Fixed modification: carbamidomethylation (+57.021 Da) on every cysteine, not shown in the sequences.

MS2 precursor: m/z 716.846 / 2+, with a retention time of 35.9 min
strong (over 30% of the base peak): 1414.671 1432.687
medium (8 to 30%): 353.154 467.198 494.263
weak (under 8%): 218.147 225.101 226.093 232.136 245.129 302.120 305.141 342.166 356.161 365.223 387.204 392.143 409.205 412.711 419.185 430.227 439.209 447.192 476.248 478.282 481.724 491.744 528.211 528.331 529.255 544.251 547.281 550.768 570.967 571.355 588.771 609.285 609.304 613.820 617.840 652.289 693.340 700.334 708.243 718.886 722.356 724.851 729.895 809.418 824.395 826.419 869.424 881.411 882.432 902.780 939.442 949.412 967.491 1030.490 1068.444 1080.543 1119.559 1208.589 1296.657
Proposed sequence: HSQNPFLDEFAK
Estimated probability: 0.99
Competing matches: none close
Modified residues: none | Molecular formula: C65H93N17O20 | Theoretical neutral mass: 1431.6783 Da | Protein match: BMFP membrane fusogenic protein (CCNA_00526, A0A0H3C618) | Location: 2-13 | Taxon: Caulobacter vibrioides | Order taken from the database: H1-S2, A11-K12
Assignments: y2+ (218.147); b2+ (225.101); b3+ (353.154); b6++ (356.161); y3+ (365.223); DEF internal (392.143); b7++ (412.711); b4+ (467.198); y4-H2O+ (476.248); y4+ (494.263); y5+ (609.285); b7+ (824.395); y7+ (869.424); b8+ (939.442); y9+ (1080.543); y10+ (1208.589); parent+ (1432.687)

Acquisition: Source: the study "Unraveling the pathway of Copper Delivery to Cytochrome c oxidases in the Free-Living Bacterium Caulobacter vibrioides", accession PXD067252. The sample analysed here came from Caulobacter vibrioides NA1000. Recorded for this sample: strain: NA1000; material: whole cells. The protease used was trypsin. Instrument | timsTOF Pro.